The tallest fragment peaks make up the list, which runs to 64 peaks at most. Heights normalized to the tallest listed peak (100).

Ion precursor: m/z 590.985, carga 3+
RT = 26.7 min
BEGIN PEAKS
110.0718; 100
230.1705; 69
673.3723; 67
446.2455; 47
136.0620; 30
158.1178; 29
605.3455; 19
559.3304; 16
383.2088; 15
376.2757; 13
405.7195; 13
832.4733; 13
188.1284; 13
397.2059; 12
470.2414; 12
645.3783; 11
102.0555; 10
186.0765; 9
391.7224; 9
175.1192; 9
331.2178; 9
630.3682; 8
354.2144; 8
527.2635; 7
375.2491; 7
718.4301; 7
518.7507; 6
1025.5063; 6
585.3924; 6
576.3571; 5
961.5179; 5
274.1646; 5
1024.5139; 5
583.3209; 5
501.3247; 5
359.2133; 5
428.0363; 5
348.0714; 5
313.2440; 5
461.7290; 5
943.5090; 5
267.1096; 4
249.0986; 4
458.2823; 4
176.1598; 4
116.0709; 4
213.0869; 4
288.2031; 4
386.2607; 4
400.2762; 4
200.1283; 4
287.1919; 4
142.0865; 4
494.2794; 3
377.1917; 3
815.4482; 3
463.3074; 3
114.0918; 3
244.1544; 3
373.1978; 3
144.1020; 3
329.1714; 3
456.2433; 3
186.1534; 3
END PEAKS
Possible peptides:
- [+229.1629]-TDLNHENLK[+229.1629]GGD (very high)
Chemical formula: C69[13C]8H125N19[15N]2O26; Share of listed intensity explained: 62%; Bonds covered: 8 of 11; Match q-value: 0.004; Source protein: Creatine kinase M-type (Ckm, P07310); Position in protein: 108-119; Order not shown by the fragments: K9-D12
What each peak is:
imm(H) 110.0718
intact tag 230.1705
b4 673.3723
b2 446.2455
y4 605.3455
b3 559.3304
b5++ 405.7195
y6 832.4733
b5-NH3++ 397.2059
b6++ 470.2414
a4 645.3783
imm(E) 102.0555
b1 331.2178
b7++ 527.2635
y5 718.4301
b7-NH3++ 518.7507
internal-NLK[+229.1629] 585.3924
y7 961.5179
b6-NH3++ 461.7290
y7-H2O 943.5090
internal-HE 267.1096
internal-HE-H2O 249.0986
y6-NH3 815.4482

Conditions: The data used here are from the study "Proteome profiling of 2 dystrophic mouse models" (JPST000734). Taxonomy: Mus musculus. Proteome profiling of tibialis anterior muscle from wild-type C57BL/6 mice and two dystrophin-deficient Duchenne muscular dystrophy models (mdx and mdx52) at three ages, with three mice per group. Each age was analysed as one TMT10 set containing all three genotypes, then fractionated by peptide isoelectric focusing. The sample: strain: C57BL/6 background; material: tibialis anterior muscle; health: mixed: healthy and Duchenne muscular dystrophy models; time: 80 weeks of age; multiplexed genotypes: wild type, mdx, mdx52 (3 mice each); fraction: IEF fraction 34. Enzyme used for proteolysis: trypsin. Run on Q Exactive, fragmented with HCD.